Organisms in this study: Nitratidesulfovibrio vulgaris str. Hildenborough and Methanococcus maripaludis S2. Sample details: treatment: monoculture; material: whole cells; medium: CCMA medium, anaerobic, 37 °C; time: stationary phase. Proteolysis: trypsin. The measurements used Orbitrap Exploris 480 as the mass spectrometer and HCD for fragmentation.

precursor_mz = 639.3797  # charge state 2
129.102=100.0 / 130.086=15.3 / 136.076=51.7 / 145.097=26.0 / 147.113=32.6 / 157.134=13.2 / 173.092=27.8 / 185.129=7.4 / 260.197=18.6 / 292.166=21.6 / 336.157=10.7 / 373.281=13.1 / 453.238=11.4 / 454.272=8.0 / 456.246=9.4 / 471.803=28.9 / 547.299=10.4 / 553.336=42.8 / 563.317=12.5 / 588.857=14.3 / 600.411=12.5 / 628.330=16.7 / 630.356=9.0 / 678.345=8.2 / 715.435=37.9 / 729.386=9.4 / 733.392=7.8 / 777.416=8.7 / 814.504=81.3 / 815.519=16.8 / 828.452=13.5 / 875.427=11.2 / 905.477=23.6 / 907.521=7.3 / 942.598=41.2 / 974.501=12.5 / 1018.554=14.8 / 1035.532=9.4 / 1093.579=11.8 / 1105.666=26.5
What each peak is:
  147.113 y1
  260.197 y2
  373.281 y3
  600.411 y5
  715.435 y6
  814.504 y7
  942.598 y8
  471.803 y8^2+
  1105.666 y9
  553.336 y9^2+
  588.857 y10^2+
  173.092 b2
  336.157 b3
  563.317 b5
  678.345 b6
  777.416 b7
  905.477 b8
  453.238 b8^2+
  1018.554 b9
  129.102 y1-H2O
  130.086 y1-NH3
  145.097 a2
  292.166 int. YK
  456.246 int. DVQL
  136.076 imm. Y
Best match: TAYKVDVQLLK [secure, 99%]
PTMs: none
Calculated monoisotopic mass: 1276.7391 Da
Precursor error: +4.5 ppm
Explained intensity: 81%
Backbone bonds with an ion: 10 of 10
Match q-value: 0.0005
Organism: Methanococcus maripaludis
Precursor neutral mass: 1276.745 Da
Order not fixed by the main ion series: none